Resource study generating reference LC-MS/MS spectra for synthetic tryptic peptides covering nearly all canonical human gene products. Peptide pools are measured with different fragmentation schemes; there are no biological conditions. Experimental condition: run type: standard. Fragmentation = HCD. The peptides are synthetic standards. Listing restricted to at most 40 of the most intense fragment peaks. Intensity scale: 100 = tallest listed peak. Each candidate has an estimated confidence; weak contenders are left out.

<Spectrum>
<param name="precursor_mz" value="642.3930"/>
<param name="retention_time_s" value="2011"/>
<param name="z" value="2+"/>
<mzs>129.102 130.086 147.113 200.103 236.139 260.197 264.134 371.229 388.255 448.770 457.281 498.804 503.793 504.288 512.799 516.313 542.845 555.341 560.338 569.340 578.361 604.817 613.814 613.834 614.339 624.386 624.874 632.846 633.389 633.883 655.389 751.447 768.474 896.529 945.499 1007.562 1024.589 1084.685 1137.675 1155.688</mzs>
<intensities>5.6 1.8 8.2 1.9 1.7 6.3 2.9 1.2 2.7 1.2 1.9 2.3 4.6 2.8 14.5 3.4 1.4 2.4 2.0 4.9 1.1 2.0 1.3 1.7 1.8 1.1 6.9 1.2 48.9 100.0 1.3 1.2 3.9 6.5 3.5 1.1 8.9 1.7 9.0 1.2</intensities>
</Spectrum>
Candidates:
* QASLRVLQQLK 99%
Monoisotopic mass: 1282.7721 Da; Mass error: -0.5 ppm; Explained intensity: 89%; Bond coverage: 7 of 10; Measured neutral mass: 1282.771 Da
Peaks accounted for: 147.113 (y1), 260.197 (y2), 388.255 (y3), 516.313 (y4), 1084.685 (y9), 542.845 (y9 2+), 578.361 (y10 2+), 200.103 (b2), 655.389 (b6), 768.474 (b7), 896.529 (b8), 448.770 (b8 2+), 1024.589 (b9), 512.799 (b9 2+), 1137.675 (b10), 569.340 (b10 2+), 129.102 (y1-H2O), 130.086 (y1-NH3), 371.229 (y3-NH3), 751.447 (b7-NH3), 1007.562 (b9-NH3), 503.793 (b9-H2O 2+), 504.288 (b9-NH3 2+), 560.338 (b10-H2O 2+), 633.389 (prec-H2O 2+), 633.883 (prec-NH3 2+)